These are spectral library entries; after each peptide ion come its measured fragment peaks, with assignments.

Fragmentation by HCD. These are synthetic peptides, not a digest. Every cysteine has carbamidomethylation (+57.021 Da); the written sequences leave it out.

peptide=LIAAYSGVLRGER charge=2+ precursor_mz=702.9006
129.102;49 136.075;19(imm Y) 147.112;22 159.091;11 175.119;100(y_1) 199.107;15 199.180;100(a_2) 227.175;70(b_2)
245.078;11 256.163;11 276.155;24 298.212;59(b_3) 314.130;15 341.255;11(a_4) 361.182;20(y_3) 369.249;34(b_4)
391.236;12 399.197;11 427.203;16 518.782;21(y_9²⁺) 531.796;22 554.294;18(y_10²⁺) 572.316;12 581.304;12(y_11-NH3²⁺)
589.816;73(y_11²⁺) 595.812;10 596.321;51 598.782;10 613.345;14(y_5-NH3) 646.357;28(y_12²⁺) 659.362;12 670.880;11
671.906;11 675.317;27 685.375;29 687.893;11 693.896;74(parent-H2O²⁺) 719.001;10 769.430;30(y_7-NH3) 778.437;13
779.448;16 784.859;10 786.449;13(y_7) 856.465;56(y_8-NH3) 857.458;19 873.493;20(y_8) 934.458;11 993.560;13
1004.500;12 1019.528;45(y_9-NH3) 1022.545;16 1036.553;18(y_9) 1062.602;12 1090.563;30(y_10-NH3) 1107.585;15(y_10) 1118.577;11
1118.971;12 1161.603;71(y_11-NH3) 1178.629;37(y_11) 1191.646;14 1202.695;10 1230.680;54(b_12) 1248.686;21 1387.516;11
Estimated confidence: 99%

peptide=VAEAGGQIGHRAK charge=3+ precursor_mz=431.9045
101.070;6(imm Q) 102.054;14(imm E) 102.925;5 110.071;61(imm H) 112.087;6(imm R-NH3) 120.080;25 128.587;7 129.102;100(y_1-H2O)
130.085;27(y_1-NH3) 143.117;40(a_2) 146.261;8 147.112;22(y_1) 155.081;17 171.112;28(b_2) 173.091;26(AE-CO internal) 175.118;43
201.086;22(AE internal) 216.936;15 220.454;17 243.107;19(GGQ internal) 320.130;13 381.581;13 393.181;13 408.570;16
417.836;17 440.239;16 562.299;15(y_11²⁺) 568.331;63(y_5) 573.117;14 627.076;15 681.418;37(y_6) 866.471;14
923.516;26(y_9) 956.613;14 994.557;17(y_10) 1061.275;14 1214.899;13
Estimated confidence: 99%

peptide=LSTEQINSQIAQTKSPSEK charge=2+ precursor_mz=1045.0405
201.124;9(b_2) 231.097;11(TE internal) 258.108;15(EQ internal) 258.144;9(y_2-H2O) 276.156;10(y_2) 284.161;26(b_3-H2O) 341.145;9(TEQ-H2O internal) 359.155;29(TEQ internal)
363.186;11(y_3) 371.194;10(EQI internal) 395.192;11 413.204;16(b_4-H2O) 431.215;14(b_4) 442.230;9(y_4-H2O) 443.224;10(QINS internal) 446.190;19(STEQ internal)
448.241;14 460.241;100(y_4) 514.256;8 523.254;16 524.241;10 529.261;16(y_5-H2O) 541.263;17(b_5-H2O) 542.254;11(b_5-NH3)
547.272;74(y_5) 559.272;37(b_5) 654.347;9(b_6-H2O) 672.356;20(b_6) 675.367;37(y_6) 709.357;9 740.392;11 758.402;8(y_7-H2O)
776.414;45(y_7) 786.403;10(b_7) 821.427;15(y_15-NH3²⁺) 872.497;8 886.468;9(y_8-H2O) 887.449;15(y_8-NH3) 894.462;11(y_16²⁺) 904.473;27(y_8)
936.481;8(y_17-NH3²⁺) 940.487;9 944.993;15(y_17²⁺) 945.486;23(y_17²⁺+i) 958.501;18 975.509;84(y_9) 983.482;9(b_9-H2O) 984.487;12
988.997;13 1019.510;9 1035.994;10 1036.530;21(parent-NH3²⁺) 1088.598;34(y_10) 1114.584;15(b_10) 1115.572;10 1199.641;14(y_11-NH3)
1216.670;15 1303.686;37(y_12) 1400.725;20 1417.728;81(y_13) 1530.821;19(y_14) 1531.821;23(y_14+i) 1629.844;8(b_15) 1659.852;11
Estimated confidence: 99%

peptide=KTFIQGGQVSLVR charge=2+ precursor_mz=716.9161
110.071;6 120.080;16(imm F) 129.102;86 130.086;13 130.408;6 134.126;5 136.075;22 143.100;6
143.117;6 147.112;34 175.118;31(y_1) 178.201;12 181.243;6 212.138;12(b_2-H2O) 244.163;13 273.126;11
333.193;12 344.916;11 347.449;11 357.170;11 417.238;10 426.236;11 462.308;12(a_4) 473.271;11(b_4-NH3)
490.298;11(b_4) 660.330;14 672.357;13 684.838;11 698.361;18 707.906;20(parent-H2O²⁺) 708.381;25 815.473;93(y_8)
818.759;11 926.511;19(y_9-NH3) 943.532;100(y_9) 1030.056;11 1056.619;38(y_10) 1203.683;42(y_11) 1304.728;39(y_12) 1393.676;11
Estimated confidence: 99%